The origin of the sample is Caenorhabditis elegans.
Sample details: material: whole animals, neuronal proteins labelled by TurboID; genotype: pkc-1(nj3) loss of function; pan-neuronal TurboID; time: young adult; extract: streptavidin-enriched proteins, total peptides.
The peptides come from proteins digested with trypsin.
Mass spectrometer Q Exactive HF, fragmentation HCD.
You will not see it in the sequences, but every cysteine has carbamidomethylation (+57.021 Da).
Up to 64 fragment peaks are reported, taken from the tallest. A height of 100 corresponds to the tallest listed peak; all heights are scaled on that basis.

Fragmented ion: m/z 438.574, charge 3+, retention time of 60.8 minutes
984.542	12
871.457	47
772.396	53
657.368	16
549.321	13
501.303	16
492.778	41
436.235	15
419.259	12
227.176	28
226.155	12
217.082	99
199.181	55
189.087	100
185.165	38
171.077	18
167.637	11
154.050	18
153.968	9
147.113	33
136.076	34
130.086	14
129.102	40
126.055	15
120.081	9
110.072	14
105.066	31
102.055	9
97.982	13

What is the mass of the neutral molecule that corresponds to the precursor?
1312.700 Da [(m/z − 1.00728) × 3].

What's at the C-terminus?
Lysine (K)

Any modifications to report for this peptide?
No modifications to list.

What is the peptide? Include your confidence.
SEILVDTHGSKK
Match confidence: 99%
Lower-ranked matches: none found

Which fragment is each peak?
147.113 = y(1), 419.259 = y(4), 657.368 = y(6), 772.396 = y(7), 871.457 = y(8), 436.235 = y(8)(2+), 984.542 = y(9), 492.778 = y(9)(2+), 549.321 = y(10)(2+), 217.082 = b(2), 129.102 = y(1)-H2O, 130.086 = y(1)-NH3, 189.087 = a(2), 199.181 = internal IL-CO, 227.176 = internal IL, 102.055 = imm. E, 110.072 = imm. H

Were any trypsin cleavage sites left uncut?
Yes, 1: after K11.

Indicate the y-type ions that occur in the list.
y1, y4, y6, y7, y8, y9 and y10.

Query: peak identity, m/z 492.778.
m/z 492.778 is y(9)(2+): the last 9 residues (LVDTHGSKK), charge 2+.

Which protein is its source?
3-hydroxyisobutyryl-CoA hydrolase, mitochondrial (hach-1, Q19278), residues 34 to 45.